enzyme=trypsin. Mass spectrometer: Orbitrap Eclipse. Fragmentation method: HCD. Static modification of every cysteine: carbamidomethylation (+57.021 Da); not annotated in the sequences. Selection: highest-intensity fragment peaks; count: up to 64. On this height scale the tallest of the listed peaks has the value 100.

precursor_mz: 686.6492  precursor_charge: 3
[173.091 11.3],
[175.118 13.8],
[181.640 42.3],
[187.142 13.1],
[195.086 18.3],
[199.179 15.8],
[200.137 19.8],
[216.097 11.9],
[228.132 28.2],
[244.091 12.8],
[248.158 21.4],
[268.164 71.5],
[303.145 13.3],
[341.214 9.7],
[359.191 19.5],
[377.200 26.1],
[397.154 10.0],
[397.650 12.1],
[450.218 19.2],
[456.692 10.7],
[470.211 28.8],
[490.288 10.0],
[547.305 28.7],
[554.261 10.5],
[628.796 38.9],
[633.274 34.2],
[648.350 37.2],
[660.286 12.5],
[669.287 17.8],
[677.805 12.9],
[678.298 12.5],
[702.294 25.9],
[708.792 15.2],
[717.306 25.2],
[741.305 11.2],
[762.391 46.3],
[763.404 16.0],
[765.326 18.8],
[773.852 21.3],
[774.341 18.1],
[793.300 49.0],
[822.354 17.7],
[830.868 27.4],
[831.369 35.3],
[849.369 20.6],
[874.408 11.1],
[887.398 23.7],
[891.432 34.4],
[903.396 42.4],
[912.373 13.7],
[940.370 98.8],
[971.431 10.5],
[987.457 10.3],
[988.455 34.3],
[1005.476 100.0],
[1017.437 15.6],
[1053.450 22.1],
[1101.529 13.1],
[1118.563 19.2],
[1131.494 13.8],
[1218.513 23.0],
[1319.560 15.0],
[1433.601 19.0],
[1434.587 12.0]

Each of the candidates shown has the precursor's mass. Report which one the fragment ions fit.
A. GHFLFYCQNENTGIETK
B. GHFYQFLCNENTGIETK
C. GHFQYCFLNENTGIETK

C, namely GHFQYCFLNENTGIETK.

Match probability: 99%
Labelled peaks: 248.158 is y(2), 377.200 is y(3), 490.288 is y(4), 547.305 is y(5), 648.350 is y(6), 762.391 is y(7), 891.432 is y(8), 1005.476 is y(9), 1118.563 is y(10), 195.086 is b(2), 470.211 is b(4), 633.274 is b(5), 793.300 is b(6), 397.154 is b(6)++, 940.370 is b(7), 1053.450 is b(8), 359.191 is y(3)-H2O, 874.408 is y(8)-NH3, 987.457 is y(9)-H2O, 988.455 is y(9)-NH3, 1101.529 is y(10)-NH3, 912.373 is a(7), 200.137 is internal LN-CO, 216.097 is internal NT, 228.132 is internal LN, 244.091 is internal NE
Probably co-isolated: ATLINLNTSNNPHDEMFK (3+), giving 173.091 is b(2), 554.261 is y(4), 669.287 is y(5), 903.396 is y(7), 1017.437 is y(8), 1218.513 is y(10), 1319.560 is y(11), 1433.601 is y(12)